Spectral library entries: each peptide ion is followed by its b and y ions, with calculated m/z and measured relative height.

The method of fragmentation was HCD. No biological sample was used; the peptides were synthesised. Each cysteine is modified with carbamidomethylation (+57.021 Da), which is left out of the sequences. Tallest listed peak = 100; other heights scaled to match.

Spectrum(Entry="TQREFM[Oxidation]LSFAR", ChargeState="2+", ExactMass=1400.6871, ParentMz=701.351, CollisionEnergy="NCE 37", mz=[175.119, 230.114, 246.156, 386.215, 393.224, 480.257, 515.257, 593.341, 662.326, 740.376, 809.361, 887.444, 1009.477, 1016.487, 1156.546], int=[100, 32, 10, 23, 16, 23, 16, 24, 10, 3, 10, 5, 3, 5, 5], annotation=["y1", "b2", "y2", "b3", "y3", "y4", "b4", "y5", "b5", "y6", "b6", "y7", "b8", "y8", "b9"])

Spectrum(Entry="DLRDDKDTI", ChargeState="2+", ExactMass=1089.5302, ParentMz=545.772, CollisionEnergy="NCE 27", mz=[132.102, 229.118, 233.150, 348.177, 372.188, 385.219, 429.701, 431.717, 476.271, 480.225, 488.259, 500.246, 591.298, 615.273, 743.368, 858.395, 959.443], int=[4, 2, 34, 4, 4, 4, 34, 5, 3, 100, 94, 11, 5, 12, 26, 48, 6], annotation=["y1", "b2", "y2", "y3", "b6^2+", "b3", "b7^2+", "y7^2+", "y4", "b8^2+", "y8^2+", "b4", "y5", "b5", "b6", "b7", "b8"])

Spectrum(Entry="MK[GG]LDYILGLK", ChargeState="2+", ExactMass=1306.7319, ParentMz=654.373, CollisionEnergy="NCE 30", mz=[147.113, 260.197, 317.218, 374.186, 430.302, 487.270, 543.386, 588.853, 602.297, 706.450, 765.360, 821.477, 878.444, 934.561, 991.528, 1048.550, 1161.634, 1176.699], int=[9, 4, 20, 19, 15, 10, 6, 26, 3, 10, 4, 35, 5, 100, 5, 6, 3, 9], annotation=["y1", "y2", "y3", "b2", "y4", "b3", "y5", "y9^2+", "b4", "y6", "b5", "y7", "b6", "y8", "b7", "b8", "b9", "y9"])